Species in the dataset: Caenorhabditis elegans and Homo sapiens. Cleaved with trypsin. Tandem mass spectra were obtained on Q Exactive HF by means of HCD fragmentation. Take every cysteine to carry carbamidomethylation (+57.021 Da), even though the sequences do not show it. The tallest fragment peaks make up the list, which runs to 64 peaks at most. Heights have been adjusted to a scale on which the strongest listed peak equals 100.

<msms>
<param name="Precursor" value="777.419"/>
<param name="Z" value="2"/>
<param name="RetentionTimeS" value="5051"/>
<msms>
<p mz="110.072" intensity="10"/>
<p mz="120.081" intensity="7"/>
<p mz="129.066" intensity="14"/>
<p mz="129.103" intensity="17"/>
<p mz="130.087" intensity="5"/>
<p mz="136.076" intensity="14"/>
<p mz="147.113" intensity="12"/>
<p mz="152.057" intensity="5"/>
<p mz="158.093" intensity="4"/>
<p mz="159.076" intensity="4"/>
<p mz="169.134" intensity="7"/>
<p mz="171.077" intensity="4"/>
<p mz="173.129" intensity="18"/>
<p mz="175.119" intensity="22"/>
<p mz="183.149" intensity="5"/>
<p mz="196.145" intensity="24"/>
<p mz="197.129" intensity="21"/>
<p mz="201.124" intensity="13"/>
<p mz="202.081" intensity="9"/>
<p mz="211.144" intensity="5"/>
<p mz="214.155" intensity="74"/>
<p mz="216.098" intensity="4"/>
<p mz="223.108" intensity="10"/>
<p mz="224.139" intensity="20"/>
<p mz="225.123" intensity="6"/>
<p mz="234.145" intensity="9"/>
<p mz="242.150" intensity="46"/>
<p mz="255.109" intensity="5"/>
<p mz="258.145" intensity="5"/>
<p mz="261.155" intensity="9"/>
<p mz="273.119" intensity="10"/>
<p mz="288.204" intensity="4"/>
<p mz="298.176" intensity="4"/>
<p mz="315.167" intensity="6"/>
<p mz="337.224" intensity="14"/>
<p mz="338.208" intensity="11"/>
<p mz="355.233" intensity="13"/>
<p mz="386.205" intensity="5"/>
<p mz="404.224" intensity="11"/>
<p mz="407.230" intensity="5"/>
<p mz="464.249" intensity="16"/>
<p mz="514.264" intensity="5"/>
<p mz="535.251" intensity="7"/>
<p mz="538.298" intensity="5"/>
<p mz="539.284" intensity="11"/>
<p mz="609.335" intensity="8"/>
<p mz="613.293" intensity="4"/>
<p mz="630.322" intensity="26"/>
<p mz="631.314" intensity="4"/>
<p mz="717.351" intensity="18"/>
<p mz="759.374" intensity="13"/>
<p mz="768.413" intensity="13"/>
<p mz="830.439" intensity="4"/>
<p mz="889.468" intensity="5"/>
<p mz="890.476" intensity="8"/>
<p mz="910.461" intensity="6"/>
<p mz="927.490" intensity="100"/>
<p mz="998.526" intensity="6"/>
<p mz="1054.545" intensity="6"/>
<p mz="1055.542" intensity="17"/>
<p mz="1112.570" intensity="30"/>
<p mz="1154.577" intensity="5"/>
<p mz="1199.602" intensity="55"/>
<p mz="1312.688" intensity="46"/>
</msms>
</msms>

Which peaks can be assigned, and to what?
int. GA (129.066), y1-NH3 (158.093), int. LS-CO (173.129), y1 (175.119), int. PL-CO (183.149), int. LS (201.124), int. SGG (202.081), int. PL (211.144), a2 (214.155), b2-H2O (224.139), b2-NH3 (225.123), b2 (242.150), int. LSG (258.145), int. SGGA (273.119), int. PLS (298.176), int. LSGG (315.167), b3-H2O (337.224), b3-NH3 (338.208), b3 (355.233), y3 (404.224), y8²⁺ (464.249), b6-H2O (538.298), b6-NH3 (539.284), b7-H2O (609.335), y5-NH3 (613.293), y5 (630.322), y6 (717.351), p-H2O²⁺ (768.413), y7 (830.439), y8-NH3 (910.461), y8 (927.490), y9 (998.526), y10 (1055.542), y11 (1112.570), y12 (1199.602), y13 (1312.688)

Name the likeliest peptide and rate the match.
QILSGGAPLSPETQR
P(correct): 99%
Runners-up: none

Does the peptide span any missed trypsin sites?
No missed cleavages.